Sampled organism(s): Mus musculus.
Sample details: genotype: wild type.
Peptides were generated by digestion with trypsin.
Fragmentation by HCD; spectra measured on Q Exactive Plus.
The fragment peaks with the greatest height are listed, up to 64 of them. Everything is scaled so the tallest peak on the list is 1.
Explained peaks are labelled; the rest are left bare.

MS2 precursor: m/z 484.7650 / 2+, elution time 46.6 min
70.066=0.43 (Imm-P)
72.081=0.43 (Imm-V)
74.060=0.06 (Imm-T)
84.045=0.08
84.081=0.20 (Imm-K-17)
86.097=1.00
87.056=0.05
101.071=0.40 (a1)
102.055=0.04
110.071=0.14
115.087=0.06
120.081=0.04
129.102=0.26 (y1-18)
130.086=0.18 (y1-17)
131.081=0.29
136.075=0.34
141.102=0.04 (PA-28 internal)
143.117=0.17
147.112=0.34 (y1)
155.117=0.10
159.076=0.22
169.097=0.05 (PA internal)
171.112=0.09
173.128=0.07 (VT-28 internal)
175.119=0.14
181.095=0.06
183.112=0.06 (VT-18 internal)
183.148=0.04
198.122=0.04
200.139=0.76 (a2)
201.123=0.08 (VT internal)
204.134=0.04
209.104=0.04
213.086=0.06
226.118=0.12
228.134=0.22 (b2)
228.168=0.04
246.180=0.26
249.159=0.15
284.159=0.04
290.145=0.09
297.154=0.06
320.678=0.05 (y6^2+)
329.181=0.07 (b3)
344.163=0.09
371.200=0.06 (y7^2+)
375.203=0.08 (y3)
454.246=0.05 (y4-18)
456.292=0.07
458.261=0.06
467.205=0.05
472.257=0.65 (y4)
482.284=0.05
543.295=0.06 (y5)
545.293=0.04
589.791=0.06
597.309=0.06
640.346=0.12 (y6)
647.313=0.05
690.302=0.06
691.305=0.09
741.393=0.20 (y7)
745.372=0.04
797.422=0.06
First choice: [+57.0215]-AVTPAPPMK
Assignment confidence: favoured
Measured neutral mass: 967.515 Da